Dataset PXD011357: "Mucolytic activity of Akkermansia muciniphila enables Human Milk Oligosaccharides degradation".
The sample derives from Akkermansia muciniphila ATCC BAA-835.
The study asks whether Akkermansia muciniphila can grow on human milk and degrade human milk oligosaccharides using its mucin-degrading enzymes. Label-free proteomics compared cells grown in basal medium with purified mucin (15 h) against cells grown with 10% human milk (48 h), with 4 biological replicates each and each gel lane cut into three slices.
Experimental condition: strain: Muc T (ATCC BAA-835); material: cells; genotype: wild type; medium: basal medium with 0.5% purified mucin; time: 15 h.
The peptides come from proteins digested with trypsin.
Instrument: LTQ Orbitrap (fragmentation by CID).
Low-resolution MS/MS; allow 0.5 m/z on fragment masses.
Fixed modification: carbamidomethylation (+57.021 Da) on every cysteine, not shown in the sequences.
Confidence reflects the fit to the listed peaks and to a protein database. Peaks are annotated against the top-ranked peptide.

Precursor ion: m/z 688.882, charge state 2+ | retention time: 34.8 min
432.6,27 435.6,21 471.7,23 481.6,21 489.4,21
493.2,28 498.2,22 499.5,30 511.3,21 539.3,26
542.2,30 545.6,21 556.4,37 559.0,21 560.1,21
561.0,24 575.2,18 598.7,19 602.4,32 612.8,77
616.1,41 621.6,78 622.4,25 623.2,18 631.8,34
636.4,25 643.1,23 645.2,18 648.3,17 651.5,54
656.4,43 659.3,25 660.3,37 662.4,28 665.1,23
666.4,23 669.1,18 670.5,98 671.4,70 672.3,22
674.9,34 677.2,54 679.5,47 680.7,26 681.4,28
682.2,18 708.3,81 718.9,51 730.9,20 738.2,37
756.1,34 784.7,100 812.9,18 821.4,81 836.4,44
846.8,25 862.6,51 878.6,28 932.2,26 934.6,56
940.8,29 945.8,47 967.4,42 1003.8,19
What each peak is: 621.6 [y5], 708.3 [y6 +S], 821.4 [y7 +L], 934.6 [y8 +I], 556.4 [b6], 539.3 [b6-NH3], 622.4 [y5 iso1]
Proposed sequence: SGIGQILSPSVYR
ID confidence: 0.99
Molecular formula: C61H101N17O19; Calculated mass: 1375.7460 Da; Intensity explained: 17%; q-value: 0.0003; From protein: HNH Cas9-type domain-containing protein (Amuc_2010, B2UP49); Position in protein: 397-409; Organism: Akkermansia muciniphila; Neutral mass: 1375.749 Da; Order not shown by the fragments: S1-Q5, P9-R13